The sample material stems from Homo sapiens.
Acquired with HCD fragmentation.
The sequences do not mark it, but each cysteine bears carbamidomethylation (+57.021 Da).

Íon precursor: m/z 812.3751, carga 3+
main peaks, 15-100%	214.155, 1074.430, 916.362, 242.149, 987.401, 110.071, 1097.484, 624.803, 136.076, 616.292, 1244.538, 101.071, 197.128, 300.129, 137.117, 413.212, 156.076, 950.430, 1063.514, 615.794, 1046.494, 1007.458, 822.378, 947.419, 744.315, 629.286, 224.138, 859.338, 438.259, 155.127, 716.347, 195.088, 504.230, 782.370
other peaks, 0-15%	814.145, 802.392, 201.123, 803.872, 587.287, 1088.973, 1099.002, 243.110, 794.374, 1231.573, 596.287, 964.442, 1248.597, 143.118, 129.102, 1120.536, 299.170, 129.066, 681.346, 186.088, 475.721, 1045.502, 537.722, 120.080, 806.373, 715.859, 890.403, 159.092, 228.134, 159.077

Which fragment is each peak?
156.076 (y1+) | 243.110 (y2+) | 300.129 (y3+) | 413.212 (y4+) | 629.286 (y6+) | 744.315 (y7+) | 859.338 (y8+) | 916.362 (y9+) | 987.401 (y10+) | 1074.430 (y11+) | 537.722 (y11++) | 1244.538 (y13+) | 1097.484 (y23++) | 242.149 (b2+) | 964.442 (b10+) | 1063.514 (b11+) | 596.287 (b12++) | 1248.597 (b13+) | 624.803 (b13++) | 681.346 (b14++) | 947.419 (b20++) | 1088.973 (y23-NH3++) | 224.138 (b2-H2O+) | 890.403 (b9-NH3+) | 1045.502 (b11-H2O+) | 1046.494 (b11-NH3+) | 587.287 (b12-H2O++) | 1231.573 (b13-NH3+) | 615.794 (b13-H2O++) | 616.292 (b13-NH3++) | 715.859 (b15-H2O++) | 716.347 (b15-NH3++) | 101.071 (a1+) | 214.155 (a2+) | 806.373 (precursor-H2O+++) | 129.066 (int. AG) | 159.077 (int. SA) | 186.088 (int. QG) | 201.123 (int. LS) | 228.134 (int. VQ) | 299.170 (int. QGL) | 110.071 (H immonium)

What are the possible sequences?
QLPGSHSEAGVQGLSAGDDSELGSH [high]

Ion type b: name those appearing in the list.
b2, b10, b11, b12, b13, b14 and b20.

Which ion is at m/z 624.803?
The m/z 624.803 peak is b13++, meaning the first 13 residues (QLPGSHSEAGVQG), charge 2+.